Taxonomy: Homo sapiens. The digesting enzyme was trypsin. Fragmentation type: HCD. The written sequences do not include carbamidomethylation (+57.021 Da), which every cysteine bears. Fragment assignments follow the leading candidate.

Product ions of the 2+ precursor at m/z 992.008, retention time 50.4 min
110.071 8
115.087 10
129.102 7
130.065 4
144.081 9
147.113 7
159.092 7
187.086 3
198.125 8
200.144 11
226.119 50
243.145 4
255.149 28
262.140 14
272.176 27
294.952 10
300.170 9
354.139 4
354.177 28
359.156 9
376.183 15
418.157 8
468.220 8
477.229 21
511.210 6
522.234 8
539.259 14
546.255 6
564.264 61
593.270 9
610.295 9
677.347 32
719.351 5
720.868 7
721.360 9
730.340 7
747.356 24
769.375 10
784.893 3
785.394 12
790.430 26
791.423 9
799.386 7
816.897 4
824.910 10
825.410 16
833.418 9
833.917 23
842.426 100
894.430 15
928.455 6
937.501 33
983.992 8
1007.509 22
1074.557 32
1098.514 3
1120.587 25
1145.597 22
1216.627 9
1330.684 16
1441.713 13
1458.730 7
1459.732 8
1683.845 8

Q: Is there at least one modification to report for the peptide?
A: None to report.

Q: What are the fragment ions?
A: y1 +K (147.113), y2 +D (262.140), y3 +N (376.183), y4 +T (477.229), y5 +S (564.264), y6 +L (677.347), y7 +L (790.430), y8 +F (937.501), y9 +H (1074.557), y10 +A (1145.597), y11 +A (1216.627), y12 +N (1330.684), y13 +Q (1458.730), y15 +PQ (1683.845), y15++ (842.426), b2 +WL (300.170), y1-H2O (129.102), y3-NH3 (359.156), y5-H2O (546.255), y13-NH3 (1441.713), y13-H2O++ (720.868), y13-NH3++ (721.360), y14-H2O++ (784.893), y14-NH3++ (785.394), y15-H2O++ (833.418), y15-NH3++ (833.917), a2 (272.176), internal PQ-CO (198.125), internal PQ (226.119), internal PQQ (354.177), internal STND (418.157), internal PQQN (468.220), internal PQQNA (539.259), internal PQQNAA (610.295), imm. H (110.071), imm. W (159.092), y13 M+1 (1459.732)

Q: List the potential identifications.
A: WLPQQNAAHFLLSTNDK (prob. 0.99)

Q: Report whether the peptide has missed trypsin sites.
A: No.

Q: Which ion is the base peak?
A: m/z 842.426 is identified as y15++, representing the last 15 residues (PQQNAAHFLLSTNDK), charge 2+.

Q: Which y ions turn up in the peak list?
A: y1, y2, y3, y4, y5, y6, y7, y8, y9, y10, y11, y12, y13 and y15.

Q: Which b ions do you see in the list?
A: b2.